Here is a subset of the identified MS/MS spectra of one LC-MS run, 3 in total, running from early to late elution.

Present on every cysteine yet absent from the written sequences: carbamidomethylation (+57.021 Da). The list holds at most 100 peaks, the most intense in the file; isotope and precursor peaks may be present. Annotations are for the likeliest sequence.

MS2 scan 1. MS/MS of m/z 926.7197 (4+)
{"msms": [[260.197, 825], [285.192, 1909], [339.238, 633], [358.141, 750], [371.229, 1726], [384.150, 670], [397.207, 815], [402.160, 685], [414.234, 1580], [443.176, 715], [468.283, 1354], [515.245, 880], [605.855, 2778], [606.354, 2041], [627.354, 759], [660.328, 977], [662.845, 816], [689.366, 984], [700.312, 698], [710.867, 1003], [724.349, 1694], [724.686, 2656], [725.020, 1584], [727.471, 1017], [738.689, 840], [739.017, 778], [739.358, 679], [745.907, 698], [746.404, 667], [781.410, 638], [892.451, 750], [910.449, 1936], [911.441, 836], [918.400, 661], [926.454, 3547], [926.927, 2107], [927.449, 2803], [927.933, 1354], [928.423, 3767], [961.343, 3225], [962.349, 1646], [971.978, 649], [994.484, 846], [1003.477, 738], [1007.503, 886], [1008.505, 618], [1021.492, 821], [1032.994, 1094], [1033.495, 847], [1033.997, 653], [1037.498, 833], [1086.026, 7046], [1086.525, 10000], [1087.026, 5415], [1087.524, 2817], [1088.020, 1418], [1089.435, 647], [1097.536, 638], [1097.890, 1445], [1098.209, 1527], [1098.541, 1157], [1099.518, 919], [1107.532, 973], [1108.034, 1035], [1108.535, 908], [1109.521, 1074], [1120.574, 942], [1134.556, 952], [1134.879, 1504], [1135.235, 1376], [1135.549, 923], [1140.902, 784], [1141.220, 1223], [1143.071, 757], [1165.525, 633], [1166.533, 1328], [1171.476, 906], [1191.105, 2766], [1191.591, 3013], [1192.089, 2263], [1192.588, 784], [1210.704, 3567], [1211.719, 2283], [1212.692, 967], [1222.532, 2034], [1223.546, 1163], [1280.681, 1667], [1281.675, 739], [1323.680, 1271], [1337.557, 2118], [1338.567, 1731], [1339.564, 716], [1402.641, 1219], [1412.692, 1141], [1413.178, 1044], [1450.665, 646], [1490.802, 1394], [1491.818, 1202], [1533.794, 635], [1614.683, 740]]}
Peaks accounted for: 260.197: y2, 727.471: y6, 1210.704: y10, 605.855: y10^2, 971.978: y16^2, 1037.498: y17^2, 1086.026: y18^2, 724.349: y18^3, 1191.105: y20^2, 1097.536: y28^3, 285.192: b2, 414.234: b3, 1323.680: b11, 710.867: b12^2, 371.229: y3-18, 397.207: b3-17, 339.238: int(PIK), 358.141: int(PME), 443.176: int(EPSE), 468.283: int(KEPI), 606.354: y10^2 13C, 724.686: y18^3 13C, 725.020: y18^3 13C2, 1086.525: y18^2 13C, 1087.026: y18^2 13C2, 1087.524: y18^2 13C3
First choice: (+43.01)-IKEPIKEPSEEPLPMETEEEDPKEEPIKEIK
ID confidence: 90%
Molecular formula: C162H263N37O59S; Theoretical neutral mass: 3702.8438 Da; Error: +1.6 ppm

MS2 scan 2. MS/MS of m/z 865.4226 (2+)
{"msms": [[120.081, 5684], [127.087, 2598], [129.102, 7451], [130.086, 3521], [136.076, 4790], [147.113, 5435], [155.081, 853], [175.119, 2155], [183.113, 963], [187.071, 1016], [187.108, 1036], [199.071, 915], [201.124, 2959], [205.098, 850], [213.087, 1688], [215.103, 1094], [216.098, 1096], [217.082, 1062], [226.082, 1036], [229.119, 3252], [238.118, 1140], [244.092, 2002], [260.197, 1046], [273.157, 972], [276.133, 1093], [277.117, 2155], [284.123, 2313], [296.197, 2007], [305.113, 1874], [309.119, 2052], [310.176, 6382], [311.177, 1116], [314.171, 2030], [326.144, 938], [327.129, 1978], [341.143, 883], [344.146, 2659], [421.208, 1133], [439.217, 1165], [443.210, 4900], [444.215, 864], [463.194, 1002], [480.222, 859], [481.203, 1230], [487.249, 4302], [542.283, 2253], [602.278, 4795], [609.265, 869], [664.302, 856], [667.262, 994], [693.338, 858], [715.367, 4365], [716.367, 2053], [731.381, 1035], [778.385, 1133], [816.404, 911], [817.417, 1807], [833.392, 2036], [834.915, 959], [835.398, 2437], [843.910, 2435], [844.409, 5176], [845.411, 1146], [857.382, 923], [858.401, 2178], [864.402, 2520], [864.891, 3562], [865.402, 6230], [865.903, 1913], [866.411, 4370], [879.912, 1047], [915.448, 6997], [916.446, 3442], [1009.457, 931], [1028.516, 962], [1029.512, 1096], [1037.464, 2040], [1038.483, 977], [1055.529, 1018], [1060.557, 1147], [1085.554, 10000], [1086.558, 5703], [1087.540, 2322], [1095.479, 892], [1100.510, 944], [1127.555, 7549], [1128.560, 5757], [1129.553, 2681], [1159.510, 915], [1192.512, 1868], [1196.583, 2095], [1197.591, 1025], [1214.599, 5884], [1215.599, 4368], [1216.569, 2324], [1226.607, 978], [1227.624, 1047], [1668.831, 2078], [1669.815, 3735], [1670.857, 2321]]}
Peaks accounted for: 147.113: y1, 310.176: y2, 439.217: y3, 602.278: y4, 715.367: y5, 844.409: y6, 915.448: y7, 1028.516: y8, 1085.554: y9, 1214.599: y10, 693.338: y11^2, 244.092: b2, 129.102: y1-18, 130.086: y1-17, 421.208: y3-18, 1196.583: y10-18, 226.082: b2-18, 327.129: b3-18, 216.098: a2, 314.171: int(LAE), 136.076: imm(Y), 311.177: y2 13C, 716.367: y5 13C, 845.411: y6 13C, 916.446: y7 13C, 1029.512: y8 13C, 1086.558: y9 13C, 1197.591: y10-18 13C, 1215.599: y10 13C
First choice: ENTK(+43.01)EGLAELYEYK
ID confidence: 95%
Molecular formula: C76H116N18O28; Theoretical neutral mass: 1728.8206 Da; Error: +5.8 ppm

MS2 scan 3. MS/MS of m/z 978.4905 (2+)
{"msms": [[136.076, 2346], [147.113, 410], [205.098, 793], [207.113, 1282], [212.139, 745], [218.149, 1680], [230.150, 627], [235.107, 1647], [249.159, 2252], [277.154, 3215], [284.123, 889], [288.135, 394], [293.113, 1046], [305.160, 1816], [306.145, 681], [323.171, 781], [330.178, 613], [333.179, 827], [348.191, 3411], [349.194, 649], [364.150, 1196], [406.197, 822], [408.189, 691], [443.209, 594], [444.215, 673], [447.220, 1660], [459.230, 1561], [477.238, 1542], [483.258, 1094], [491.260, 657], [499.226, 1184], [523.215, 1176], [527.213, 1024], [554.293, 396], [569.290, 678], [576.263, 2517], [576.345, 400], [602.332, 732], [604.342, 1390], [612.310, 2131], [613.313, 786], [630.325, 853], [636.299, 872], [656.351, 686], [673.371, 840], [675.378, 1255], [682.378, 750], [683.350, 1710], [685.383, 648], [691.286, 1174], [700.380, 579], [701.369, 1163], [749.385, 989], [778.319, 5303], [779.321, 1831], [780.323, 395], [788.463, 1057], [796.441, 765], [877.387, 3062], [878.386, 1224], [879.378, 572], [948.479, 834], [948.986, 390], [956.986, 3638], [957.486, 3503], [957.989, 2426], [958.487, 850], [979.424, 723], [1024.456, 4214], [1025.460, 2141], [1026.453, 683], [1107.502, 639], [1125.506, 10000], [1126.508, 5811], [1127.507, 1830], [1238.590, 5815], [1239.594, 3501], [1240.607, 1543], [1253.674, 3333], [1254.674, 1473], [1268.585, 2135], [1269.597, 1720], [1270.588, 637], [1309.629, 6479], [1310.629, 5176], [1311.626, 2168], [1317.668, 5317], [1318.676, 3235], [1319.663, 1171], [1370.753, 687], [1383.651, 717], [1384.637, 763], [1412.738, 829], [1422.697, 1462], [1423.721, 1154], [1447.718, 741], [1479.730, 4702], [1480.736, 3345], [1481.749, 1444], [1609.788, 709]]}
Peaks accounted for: 147.113: y1, 218.149: y2, 333.179: y3, 447.220: y4, 576.263: y5, 691.286: y6, 778.319: y7, 877.387: y8, 1024.456: y9, 1125.506: y10, 1238.590: y11, 1309.629: y12, 1422.697: y13, 1479.730: y14, 205.098: b2, 306.145: b3, 1107.502: y10-18, 288.135: b3-18, 459.230: b4-18, 630.325: b6-17, 700.380: b7-18, 701.369: b7-17, 330.178: int(GTK(+43.01)), 348.191: int(TFV), 349.194: int(TFV) 13C, 779.321: y7 13C, 780.323: y7 13C2, 878.386: y8 13C, 1025.460: y9 13C, 1126.508: y10 13C, 1127.507: y10 13C2, 1239.594: y11 13C, 1240.607: y11 13C2, 1310.629: y12 13C, 1311.626: y12 13C2, 1480.736: y14 13C, 1481.749: y14 13C2
First choice: FGTK(+43.01)GLAITFVSDENDAK
ID confidence: 99%
Molecular formula: C86H134N22O30; Theoretical neutral mass: 1954.9636 Da; Error: +1.4 ppm

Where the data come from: Sample organism: Homo sapiens. Recorded for this sample: strain: LoVo. The sample was digested using trypsin. Fragmentation: HCD.